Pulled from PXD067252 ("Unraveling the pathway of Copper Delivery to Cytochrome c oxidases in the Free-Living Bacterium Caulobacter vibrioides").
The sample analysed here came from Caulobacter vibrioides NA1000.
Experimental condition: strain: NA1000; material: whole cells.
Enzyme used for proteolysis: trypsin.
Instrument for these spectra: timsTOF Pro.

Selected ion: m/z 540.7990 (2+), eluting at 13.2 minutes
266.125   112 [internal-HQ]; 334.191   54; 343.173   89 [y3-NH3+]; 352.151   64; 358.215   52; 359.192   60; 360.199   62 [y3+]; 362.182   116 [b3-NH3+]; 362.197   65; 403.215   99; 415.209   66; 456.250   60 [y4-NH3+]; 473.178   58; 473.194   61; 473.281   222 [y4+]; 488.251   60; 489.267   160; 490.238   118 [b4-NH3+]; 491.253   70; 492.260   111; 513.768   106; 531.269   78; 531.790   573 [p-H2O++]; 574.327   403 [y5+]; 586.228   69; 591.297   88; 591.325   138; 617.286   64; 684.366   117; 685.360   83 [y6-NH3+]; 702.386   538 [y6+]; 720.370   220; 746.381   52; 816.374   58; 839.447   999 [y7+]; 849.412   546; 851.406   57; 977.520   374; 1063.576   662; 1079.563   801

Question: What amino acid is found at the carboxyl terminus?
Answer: Arginine, written R.

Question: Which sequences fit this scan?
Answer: QIHQTIQGR
Probability correct: 99%